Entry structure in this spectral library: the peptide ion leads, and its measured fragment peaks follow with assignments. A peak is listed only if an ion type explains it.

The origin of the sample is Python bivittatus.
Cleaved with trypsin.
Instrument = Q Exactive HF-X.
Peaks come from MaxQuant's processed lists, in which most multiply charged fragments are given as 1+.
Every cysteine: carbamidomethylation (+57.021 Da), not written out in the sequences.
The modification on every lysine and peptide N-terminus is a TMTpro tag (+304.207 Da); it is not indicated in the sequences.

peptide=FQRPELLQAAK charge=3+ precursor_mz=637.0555
[1909.149,100] [precursor]
[1316.767,27] [b8]
[451.320,23] [y1]
[1387.802,21] [b9]
[593.394,17] [y3]
[1458.839,17] [b10]
[522.357,14] [y2]
[962.538,14] [b5]
[305.214,12] [cleaved tag]
[1359.809,12] [a9]
[719.416,12] [b3-NH3]
[1188.706,11] [b7]
[945.511,10] [b5-NH3]
[1430.846,10] [a10]
[736.442,10] [b3]
[1288.771,10] [a8]
[1160.714,9] [a7]
[452.284,9] [b1]
[1058.595,8] [b6-NH3]
[1173.717,7] [y8]
[721.453,7] [y4]
[1075.622,7] [b6]
[704.427,5] [y4-NH3]
[934.544,5] [a5]
[834.538,5] [y5]
[1047.626,4] [a6]
[947.622,4] [y6]
[340.187,4] [internal-PEL]
[580.343,4] [b2]
Posterior probability: 99%

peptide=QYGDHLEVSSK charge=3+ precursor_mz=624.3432
[905.443,100] [b5]
[768.385,89] [b4]
[110.072,81] [immonium H]
[877.448,75] [a5]
[1147.570,40] [b7]
[724.453,26] [y4]
[853.495,23] [y5]
[1018.527,21] [b6]
[538.352,20] [y2]
[451.320,15] [y1]
[433.273,14] [b1]
[990.533,10] [a6]
[887.433,10] [b5-H2O]
[966.579,8] [y6]
[653.358,7] [b3]
[305.214,7] [cleaved tag]
[1119.576,7] [a7]
[835.484,6] [y5-H2O]
[596.336,5] [b2]
[1246.639,4] [b8]
[243.134,4] [internal-LE]
[225.098,4] [internal-DH-CO]
[251.150,4] [internal-HL]
[136.076,3] [immonium Y]
[1129.562,3] [b7-H2O]
[223.155,3] [internal-HL-CO]
[1315.655,2] [b9-H2O]
[1000.517,2] [b6-H2O]
[1103.636,2] [y7]
[215.139,2] [internal-LE-CO]
[380.193,2] [internal-HLE]
[1218.647,2] [a8]
[607.374,2] [y3-H2O]
[362.183,2] [internal-HLE-H2O]
[405.278,2] [a1]
[1438.748,1] [y10]
[336.119,1] [internal-YGD]
[253.093,1] [internal-DH]
Posterior probability: 99%

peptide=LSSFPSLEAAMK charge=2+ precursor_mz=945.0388
[451.320,100] [y1]
[1889.069,79] [precursor]
[739.430,65] [b4]
[418.298,64] [b1]
[305.214,54] [cleaved tag]
[1150.646,51] [y8]
[711.436,38] [a4]
[582.360,36] [y2]
[592.362,35] [b3]
[724.435,30] [y4]
[1165.640,29] [b8]
[505.331,27] [b2]
[390.303,24] [a1]
[653.398,24] [y3]
[853.476,17] [y5]
[721.416,16] [b4-H2O]
[120.081,14] [immonium F]
[1307.718,13] [b10]
[1236.678,13] [b9]
[1471.775,12] [y11]
[564.367,10] [a3]
[574.353,9] [b3-H2O]
[923.515,9] [b6]
[1036.596,9] [b7]
[966.559,6] [y6]
[1438.756,6] [b11]
[487.321,6] [b2-H2O]
[1384.747,5] [y10]
[1297.717,5] [y9]
[427.218,5] [internal-PSLE]
Posterior probability: 99%

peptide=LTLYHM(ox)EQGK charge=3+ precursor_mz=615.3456
[110.072,100] [immonium H]
[795.495,77] [b4]
[632.431,46] [b3]
[508.342,36] [y2]
[932.553,30] [b5]
[848.481,26] [y5-CH4SO]
[765.443,22] [y4]
[136.076,22] [immonium Y]
[519.347,20] [b2]
[985.540,16] [y6-CH4SO]
[636.401,16] [y3]
[767.500,15] [a4]
[451.320,15] [y1]
[418.299,14] [b1]
[305.215,12] [cleaved tag]
[1015.592,12] [b6-CH4SO]
[904.558,12] [a5]
[619.374,9] [y3-NH3]
[1079.589,8] [b6]
[1844.025,8] [precursor]
[747.432,7] [y4-H2O]
[1144.633,7] [b7-CH4SO]
[1272.689,6] [b8-CH4SO]
[1049.537,6] [y6]
[604.436,5] [a3]
[912.479,5] [y5]
[390.304,5] [a1]
[1208.631,4] [b7]
[501.336,4] [b2-H2O]
[618.390,4] [y3-H2O]
[301.129,4] [internal-YH]
[273.135,4] [internal-YH-CO]
[1148.605,3] [y7-CH4SO]
[285.102,3] [internal-HM(ox)]
Posterior probability: 99%